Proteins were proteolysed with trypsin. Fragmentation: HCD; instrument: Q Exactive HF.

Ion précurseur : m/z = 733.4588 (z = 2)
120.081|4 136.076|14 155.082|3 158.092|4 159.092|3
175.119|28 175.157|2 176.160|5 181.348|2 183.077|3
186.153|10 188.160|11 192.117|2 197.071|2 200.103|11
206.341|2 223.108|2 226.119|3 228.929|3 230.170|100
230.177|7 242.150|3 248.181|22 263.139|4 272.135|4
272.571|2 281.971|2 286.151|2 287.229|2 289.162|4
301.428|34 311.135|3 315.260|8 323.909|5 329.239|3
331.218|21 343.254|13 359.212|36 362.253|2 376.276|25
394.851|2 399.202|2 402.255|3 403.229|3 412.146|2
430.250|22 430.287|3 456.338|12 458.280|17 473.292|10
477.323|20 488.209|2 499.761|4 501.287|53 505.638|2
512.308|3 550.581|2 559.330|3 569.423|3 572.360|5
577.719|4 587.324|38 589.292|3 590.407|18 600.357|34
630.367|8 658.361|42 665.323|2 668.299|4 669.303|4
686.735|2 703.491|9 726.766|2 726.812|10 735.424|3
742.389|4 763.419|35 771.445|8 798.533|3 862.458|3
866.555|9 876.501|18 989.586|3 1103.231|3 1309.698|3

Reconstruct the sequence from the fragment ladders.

Precursor m/z 733.4588, charge 2+, neutral mass 1464.903 Da.

y ladder, read from the C-terminal end, beginning with water plus a proton (19.018):
y1 376.276: +357.258 = K(+229.16)
y2 477.323: +101.047 = T
y3 590.407: +113.084 = L/I
y4 703.491: +113.084 = L/I
y5 866.555: +163.064 = Y
Delta mass, final y ion to intact peptide (MH+): 599.36 = a gap of unknown composition

b ladder from the N-terminus, baseline proton = 1.007:
b1 359.212: +358.205 = E with the terminal +229.16
b2 430.250: +71.038 = A
b3 501.287: +71.037 = A
b4 600.357: +99.070 = V
b5 763.419: +163.062 = Y
b6 876.501: +113.082 = L/I
b7 989.586: +113.085 = L/I
Delta (MH+ - H2O - last b): 458.31 = possibly K(+229.16) + T (order not shown)

[TMT6plex]-EAAVYLLTK[TMT6plex] is the matched peptide, and its calculated mass is 1464.896 Da. These steps cannot tell L from I.

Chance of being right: 0.99
Fragment annotation:
immonium Y 136.076
tag ion 230.170
internal AAV 242.150
a1 331.218
b1 359.212
y1 376.276
a2 402.255
b2 430.250
a3 473.292
y2 477.323
b3 501.287
a4 572.360
y3 590.407
b4 600.357
y4 703.491
a5 735.424
b5 763.419
y5 866.555
b6 876.501
b7 989.586